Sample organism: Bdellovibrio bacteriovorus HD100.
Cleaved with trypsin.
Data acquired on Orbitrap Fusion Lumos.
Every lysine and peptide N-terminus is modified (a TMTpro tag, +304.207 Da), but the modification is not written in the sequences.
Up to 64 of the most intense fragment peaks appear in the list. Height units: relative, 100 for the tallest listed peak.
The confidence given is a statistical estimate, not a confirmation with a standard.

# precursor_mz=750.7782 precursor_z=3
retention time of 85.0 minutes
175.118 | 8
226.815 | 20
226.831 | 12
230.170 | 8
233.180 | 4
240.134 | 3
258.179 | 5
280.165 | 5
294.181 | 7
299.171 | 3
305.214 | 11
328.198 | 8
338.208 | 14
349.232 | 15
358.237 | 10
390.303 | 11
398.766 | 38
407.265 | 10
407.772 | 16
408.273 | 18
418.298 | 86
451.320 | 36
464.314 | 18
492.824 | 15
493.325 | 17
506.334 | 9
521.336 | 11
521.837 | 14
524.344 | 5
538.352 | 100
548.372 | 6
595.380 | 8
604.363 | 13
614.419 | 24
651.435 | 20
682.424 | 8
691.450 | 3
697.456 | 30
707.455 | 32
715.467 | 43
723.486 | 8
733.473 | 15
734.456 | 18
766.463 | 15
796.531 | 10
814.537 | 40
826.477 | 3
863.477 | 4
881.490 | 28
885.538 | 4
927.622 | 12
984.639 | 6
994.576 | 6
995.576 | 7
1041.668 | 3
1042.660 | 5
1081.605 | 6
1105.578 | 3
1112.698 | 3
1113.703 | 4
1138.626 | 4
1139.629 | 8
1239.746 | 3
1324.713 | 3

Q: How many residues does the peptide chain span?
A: 17 residues.

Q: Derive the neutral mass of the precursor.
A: Take the m/z, subtract 1.00728, multiply what remains by 3, and you get 2249.313 Da.

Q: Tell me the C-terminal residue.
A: Lysine, symbol K.

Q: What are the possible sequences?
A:
#1 IPVTVLGGAGSLDDISK, confident, 99%

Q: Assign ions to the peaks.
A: int(LGGA) (299.171); cleaved tag (305.214); a1 (390.303); b1 (418.298); y1 (451.320); y2 (538.352); b3 (614.419); y3 (651.435); b4-H2O (697.456); b4 (715.467); y4 (766.463); b5-H2O (796.531); b5 (814.537); y5-H2O (863.477); y5 (881.490); b6 (927.622); b7 (984.639); y6 (994.576); y6 isotope (995.576); b8 (1041.668); y7 (1081.605); b9 (1112.698); b9 isotope (1113.703); y8 (1138.626)

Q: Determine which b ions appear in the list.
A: b1, b3, b4, b5, b6, b7, b8 and b9.